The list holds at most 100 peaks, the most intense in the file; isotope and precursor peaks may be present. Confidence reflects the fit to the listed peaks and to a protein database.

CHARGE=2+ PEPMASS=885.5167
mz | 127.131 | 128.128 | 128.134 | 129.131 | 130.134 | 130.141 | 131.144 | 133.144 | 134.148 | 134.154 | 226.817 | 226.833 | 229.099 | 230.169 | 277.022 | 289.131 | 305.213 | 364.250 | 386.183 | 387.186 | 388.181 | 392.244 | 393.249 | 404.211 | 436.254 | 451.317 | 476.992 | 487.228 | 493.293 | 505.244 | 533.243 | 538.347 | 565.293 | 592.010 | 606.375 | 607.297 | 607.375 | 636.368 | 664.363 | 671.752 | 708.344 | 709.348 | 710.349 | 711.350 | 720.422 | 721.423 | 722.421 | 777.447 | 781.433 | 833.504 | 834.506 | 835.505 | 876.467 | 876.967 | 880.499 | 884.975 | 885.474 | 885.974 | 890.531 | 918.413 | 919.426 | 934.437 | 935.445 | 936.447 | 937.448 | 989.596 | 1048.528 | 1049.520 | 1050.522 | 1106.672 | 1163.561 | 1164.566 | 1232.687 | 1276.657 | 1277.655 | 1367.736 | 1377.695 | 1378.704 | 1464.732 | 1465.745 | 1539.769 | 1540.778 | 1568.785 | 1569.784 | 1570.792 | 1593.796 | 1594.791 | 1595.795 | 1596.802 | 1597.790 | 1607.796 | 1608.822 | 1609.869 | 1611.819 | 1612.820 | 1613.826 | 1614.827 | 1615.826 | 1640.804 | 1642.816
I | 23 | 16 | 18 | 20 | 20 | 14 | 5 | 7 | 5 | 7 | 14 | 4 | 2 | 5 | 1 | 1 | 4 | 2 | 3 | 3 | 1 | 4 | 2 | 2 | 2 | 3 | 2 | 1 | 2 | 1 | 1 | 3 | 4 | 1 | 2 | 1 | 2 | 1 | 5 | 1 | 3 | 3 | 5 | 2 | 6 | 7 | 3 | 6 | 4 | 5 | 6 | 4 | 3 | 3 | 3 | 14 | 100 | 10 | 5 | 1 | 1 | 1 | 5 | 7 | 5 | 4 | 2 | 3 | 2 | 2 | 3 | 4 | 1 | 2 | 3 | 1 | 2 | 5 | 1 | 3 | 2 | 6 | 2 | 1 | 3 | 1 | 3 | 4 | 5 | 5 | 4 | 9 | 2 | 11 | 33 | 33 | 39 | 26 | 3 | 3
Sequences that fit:
* (+304.21)-MEVLIVNESK(+304.21) | 90%
Molecular formula: C66[13C]14H138N14[15N]4O23S | Monoisotopic mass: 1769.0254 Da | Precursor mass error: -3.7 ppm | Matched intensity: 28% | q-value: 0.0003 | Protein: Endoribonuclease YbeY (ybeY, Q6MMY3) | Measured neutral mass: 1769.019 Da | Order taken from the database: N7-E8
Fragment assignments: 127.131: reporter; 128.128: reporter; 128.134: reporter; 129.131: reporter; 130.134: reporter; 130.141: reporter; 131.144: reporter; 133.144: reporter; 134.148: reporter; 134.154: reporter; 305.213: cleaved tag; 436.254: b1; 451.317: y1; 538.347: y2; 565.293: b2; 636.368: a3; 664.363: b3; 777.447: b4; 781.433: y4; 880.499: y5; 890.531: b5; 989.596: b6; 1106.672: y7; 1232.687: b8
Looks chimeric with: (+304.21)-STLNLPETGFPMR, 2+, precursor 883.97. Ions: 493.293: b2; 606.375: b3; 607.297: y5; 708.344: y6; 720.422: b4; 833.504: b5; 934.437: y8

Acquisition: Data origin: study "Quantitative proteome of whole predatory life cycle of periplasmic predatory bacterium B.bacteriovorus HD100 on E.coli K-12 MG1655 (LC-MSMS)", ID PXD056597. Species of origin: Bdellovibrio bacteriovorus HD100. Sample conditions: strain: HD100 and K-12 MG1655; material: cell pellet; genotype: wild type; medium: Ca/HEPES buffer. Digest: trypsin. Tandem mass spectra were obtained on Orbitrap Fusion Lumos.